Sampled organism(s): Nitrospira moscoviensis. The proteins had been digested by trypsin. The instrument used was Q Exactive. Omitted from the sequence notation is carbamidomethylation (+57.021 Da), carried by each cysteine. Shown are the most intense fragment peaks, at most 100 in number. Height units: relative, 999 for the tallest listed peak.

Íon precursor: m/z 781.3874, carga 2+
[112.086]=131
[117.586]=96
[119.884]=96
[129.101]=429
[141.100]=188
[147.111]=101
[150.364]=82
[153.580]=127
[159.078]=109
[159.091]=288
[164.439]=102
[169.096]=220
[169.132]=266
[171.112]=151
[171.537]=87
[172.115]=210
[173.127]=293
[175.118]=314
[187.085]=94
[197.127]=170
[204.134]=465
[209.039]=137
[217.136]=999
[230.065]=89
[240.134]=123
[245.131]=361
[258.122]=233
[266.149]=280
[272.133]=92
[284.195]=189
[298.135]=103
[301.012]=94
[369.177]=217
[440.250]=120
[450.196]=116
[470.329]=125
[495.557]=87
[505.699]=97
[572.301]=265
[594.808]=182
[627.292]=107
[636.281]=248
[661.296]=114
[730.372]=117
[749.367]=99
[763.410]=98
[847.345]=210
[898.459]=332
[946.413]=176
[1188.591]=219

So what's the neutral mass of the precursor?
Take the m/z, subtract 1.00728, multiply what remains by 2, and you get 1560.760 Da.

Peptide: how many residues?
13 residues long.

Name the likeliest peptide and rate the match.
#1 MLEPVDKIWMDGK (99%)

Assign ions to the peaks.
y1 147.111
y2 204.134
y4 450.196
y5 636.281
y6 749.367
y10 1188.591
y10^2 594.808
b2 245.131
y1-H2O 129.101
a2 217.136
internal-PVDK 440.250
imm(W) 159.091

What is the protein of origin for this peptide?
Branched-chain-amino-acid aminotransferase (ilvE, A0A0K2GA12), residues 1 to 13.

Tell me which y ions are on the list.
y1, y2, y4, y5, y6 and y10.

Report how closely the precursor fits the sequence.
Calc. m/z 781.3913, error -5.0 ppm.

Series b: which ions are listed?
b2.